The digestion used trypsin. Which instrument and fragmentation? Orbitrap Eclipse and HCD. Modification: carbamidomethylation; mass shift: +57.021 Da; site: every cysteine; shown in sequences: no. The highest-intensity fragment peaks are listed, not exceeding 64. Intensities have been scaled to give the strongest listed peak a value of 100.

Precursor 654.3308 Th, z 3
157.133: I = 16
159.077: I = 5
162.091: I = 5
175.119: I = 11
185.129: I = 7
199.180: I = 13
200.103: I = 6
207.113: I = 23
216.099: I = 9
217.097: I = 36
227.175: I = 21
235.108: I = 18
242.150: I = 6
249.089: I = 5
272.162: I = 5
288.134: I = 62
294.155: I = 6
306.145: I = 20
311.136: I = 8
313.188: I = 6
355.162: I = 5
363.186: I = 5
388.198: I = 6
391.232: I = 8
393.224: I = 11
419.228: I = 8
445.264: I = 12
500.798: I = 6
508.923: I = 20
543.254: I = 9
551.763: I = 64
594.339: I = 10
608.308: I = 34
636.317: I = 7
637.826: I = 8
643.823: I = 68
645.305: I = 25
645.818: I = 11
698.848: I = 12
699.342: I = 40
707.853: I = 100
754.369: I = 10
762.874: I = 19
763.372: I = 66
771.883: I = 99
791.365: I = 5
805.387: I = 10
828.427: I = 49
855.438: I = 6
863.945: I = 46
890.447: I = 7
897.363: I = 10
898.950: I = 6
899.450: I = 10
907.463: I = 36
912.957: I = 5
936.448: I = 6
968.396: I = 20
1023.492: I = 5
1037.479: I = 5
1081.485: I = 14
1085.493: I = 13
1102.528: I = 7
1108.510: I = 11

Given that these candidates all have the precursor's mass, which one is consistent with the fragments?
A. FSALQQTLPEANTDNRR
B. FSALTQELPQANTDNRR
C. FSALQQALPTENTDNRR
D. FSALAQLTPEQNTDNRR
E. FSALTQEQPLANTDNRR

Best fit: C

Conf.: 99%
Interpreted peaks: 175.119 is y1, 445.264 is y3, 388.198 is y6++, 1102.528 is y9, 551.763 is y9++, 608.308 is y10++, 643.823 is y11++, 707.853 is y12++, 771.883 is y13++, 828.427 is y14++, 863.945 is y15++, 907.463 is y16++, 235.108 is b2, 306.145 is b3, 419.228 is b4, 1085.493 is y9-NH3, 698.848 is y12-H2O++, 699.342 is y12-NH3++, 762.874 is y13-H2O++, 763.372 is y13-NH3++, 855.438 is y15-NH3++, 898.950 is y16-NH3++, 217.097 is b2-H2O, 288.134 is b3-H2O, 207.113 is a2, 391.232 is a4, 157.133 is AL-CO internal, 159.077 is SA internal, 185.129 is AL internal, 200.103 is QA internal, 216.099 is NT internal, 242.150 is LQ internal, 272.162 is SAL internal, 313.188 is ALQ internal, 899.450 is y16-NH3++ iso1